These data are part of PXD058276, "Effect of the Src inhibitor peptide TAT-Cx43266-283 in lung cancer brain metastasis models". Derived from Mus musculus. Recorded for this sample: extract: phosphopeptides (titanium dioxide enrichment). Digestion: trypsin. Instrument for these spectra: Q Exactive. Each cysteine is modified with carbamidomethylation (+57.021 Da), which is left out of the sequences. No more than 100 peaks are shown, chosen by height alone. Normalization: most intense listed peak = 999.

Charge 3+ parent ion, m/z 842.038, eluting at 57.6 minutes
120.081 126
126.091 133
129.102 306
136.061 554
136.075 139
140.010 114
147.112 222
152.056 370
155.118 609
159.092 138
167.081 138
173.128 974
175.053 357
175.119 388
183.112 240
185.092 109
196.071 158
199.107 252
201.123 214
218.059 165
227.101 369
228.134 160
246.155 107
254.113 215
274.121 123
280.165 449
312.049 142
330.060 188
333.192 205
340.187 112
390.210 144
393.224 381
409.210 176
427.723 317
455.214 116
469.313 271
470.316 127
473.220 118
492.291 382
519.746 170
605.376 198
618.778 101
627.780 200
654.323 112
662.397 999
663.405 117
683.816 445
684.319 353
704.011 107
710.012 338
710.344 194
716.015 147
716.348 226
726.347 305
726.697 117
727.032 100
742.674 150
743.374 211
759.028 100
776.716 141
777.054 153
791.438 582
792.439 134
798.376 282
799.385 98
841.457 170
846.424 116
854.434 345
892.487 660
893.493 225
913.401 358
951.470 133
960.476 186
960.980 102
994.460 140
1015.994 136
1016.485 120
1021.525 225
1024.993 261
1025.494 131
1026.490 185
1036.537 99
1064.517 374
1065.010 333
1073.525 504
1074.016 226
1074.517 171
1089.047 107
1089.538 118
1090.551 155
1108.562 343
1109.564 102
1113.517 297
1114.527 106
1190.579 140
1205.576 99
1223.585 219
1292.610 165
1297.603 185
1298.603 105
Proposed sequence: S[+79.9663]LPELDRDKS[+79.9663]DSETEGLVFAR, 0.90 / S[+79.9663]LPELDRDKSDS[+79.9663]ETEGLVFAR, 0.10
Mods: phosphorylation on S1 and phosphorylation on S10
Molecular formula: C100H164N28O44P2
Share of listed intensity explained: 35%
Bond coverage: 11 of 20
From protein: Erythrocyte membrane protein band 4.1 like 1 (Epb41l1, E9PV14)
Residues: 1316-1336
Species: Mus musculus
Stretches of unproven order: S1-S10
Assigned peaks (top candidate):
y(6) 662.397
y(8) 892.487
y(7) 791.438
y(19)-98^2+ 1073.525
b(3)-98 280.165
y(1) 175.119
y(4) 492.291
y(3) 393.224
y(10) 1108.562
y(18)-98^2+ 1024.993
b(2)-98 183.112
y(9) 1021.525
y(8) isotope 893.493
y(11) 1223.585
y(5) 605.376
y(17)-98^2+ 960.476
b(4)-98 409.210
y(12)-98 1292.610
y(10)-18 1090.551
y(7) isotope 792.439
y(18)-98^2+ isotope 1025.494
Imm-F 120.081
y(6) isotope 663.405
internal PELD 455.214
y(15)-98^2+ 846.424
a(1) 140.010
internal LPE 340.187
y(2) 246.155
y(10) isotope 1109.564
y(17)-98^2+ isotope 960.980
y(11)-18 1205.576
b(9)-98 1036.537